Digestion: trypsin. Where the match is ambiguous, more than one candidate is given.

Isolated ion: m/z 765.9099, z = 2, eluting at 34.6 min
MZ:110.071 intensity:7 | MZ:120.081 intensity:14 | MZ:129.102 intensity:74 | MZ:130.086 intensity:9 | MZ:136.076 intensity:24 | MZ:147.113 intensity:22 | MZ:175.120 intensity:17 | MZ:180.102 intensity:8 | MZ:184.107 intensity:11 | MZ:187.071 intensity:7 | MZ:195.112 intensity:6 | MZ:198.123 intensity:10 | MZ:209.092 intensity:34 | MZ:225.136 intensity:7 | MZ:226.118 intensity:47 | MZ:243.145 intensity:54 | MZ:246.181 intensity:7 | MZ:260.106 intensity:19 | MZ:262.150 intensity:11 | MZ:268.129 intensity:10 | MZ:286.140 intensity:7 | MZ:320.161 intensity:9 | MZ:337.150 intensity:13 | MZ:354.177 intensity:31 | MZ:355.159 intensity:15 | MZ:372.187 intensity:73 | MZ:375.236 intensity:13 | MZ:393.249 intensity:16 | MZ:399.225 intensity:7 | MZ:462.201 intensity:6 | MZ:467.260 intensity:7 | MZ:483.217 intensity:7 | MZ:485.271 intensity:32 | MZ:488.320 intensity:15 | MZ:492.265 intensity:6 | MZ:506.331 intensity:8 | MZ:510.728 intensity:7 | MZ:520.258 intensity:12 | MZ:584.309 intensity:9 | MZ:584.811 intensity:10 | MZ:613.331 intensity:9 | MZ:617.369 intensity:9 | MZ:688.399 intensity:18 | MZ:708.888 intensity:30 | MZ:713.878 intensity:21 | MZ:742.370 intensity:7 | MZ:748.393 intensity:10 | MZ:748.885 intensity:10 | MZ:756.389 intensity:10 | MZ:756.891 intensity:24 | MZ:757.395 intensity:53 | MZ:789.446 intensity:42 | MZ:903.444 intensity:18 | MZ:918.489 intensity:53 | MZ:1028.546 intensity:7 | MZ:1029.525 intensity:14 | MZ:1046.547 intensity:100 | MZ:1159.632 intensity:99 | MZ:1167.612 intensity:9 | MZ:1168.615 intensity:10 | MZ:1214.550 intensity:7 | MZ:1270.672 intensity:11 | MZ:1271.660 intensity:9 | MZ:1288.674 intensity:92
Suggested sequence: NKEIQETAEILSR [near certain, 99%]
PTMs: none; Molecular formula: C64H111N19O24; Calculated mass: 1529.8049 Da; Share of listed intensity explained: 63%; Cleavages seen: 11 of 12
Peak identities: 175.120 -> y1+, 225.136 -> b2-H2O+, 226.118 -> b2-NH3+, 243.145 -> b2+, 262.150 -> y2+, 354.177 -> b3-H2O+, 355.159 -> b3-NH3+, 372.187 -> b3+, 375.236 -> y3+, 467.260 -> b4-H2O+, 485.271 -> b4+, 488.320 -> y4+, 613.331 -> b5+, 688.399 -> y6+, 708.888 -> y12++, 742.370 -> b6+, 757.395 -> precursor-NH3++, 789.446 -> y7+, 918.489 -> y8+, 1028.546 -> y9-H2O+, 1029.525 -> y9-NH3+, 1046.547 -> y9+, 1159.632 -> y10+, 1270.672 -> y11-H2O+, 1288.674 -> y11+